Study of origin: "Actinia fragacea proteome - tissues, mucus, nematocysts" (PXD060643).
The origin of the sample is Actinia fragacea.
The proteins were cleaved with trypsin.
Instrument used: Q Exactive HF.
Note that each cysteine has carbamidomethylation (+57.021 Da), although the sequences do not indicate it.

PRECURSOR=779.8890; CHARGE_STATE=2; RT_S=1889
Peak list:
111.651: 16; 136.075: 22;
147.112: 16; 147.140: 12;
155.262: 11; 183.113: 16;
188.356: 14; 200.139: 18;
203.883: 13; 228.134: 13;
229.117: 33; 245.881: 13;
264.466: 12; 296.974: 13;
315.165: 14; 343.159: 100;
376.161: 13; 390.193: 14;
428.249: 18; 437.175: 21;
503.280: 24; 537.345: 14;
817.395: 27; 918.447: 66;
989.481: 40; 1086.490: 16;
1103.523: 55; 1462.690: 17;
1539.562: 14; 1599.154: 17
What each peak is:
* 343.159 = b3
* 918.447 = y8
* 1103.523 = y10
* 989.481 = y9
* 229.117 = b2
* 817.395 = y7
* 503.280 = y4
* 200.139 = int NL-CO
* 1086.490 = y10-NH3
* 147.112 = y1
* 315.165 = a3
* 390.193 = y3
* 228.134 = int NL
Best hit: IDNLNATNAELQDK
Confidence in the match: 99%
PTMs: none
Calculated monoisotopic mass: 1557.7635 Da
Cleavages seen: 9 of 13
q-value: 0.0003
From protein: Major antigen-like (LOC116302482, A0A6P8ILJ0)
Residues whose order the peaks leave open: I1-D2, N8-E10, Q12-D13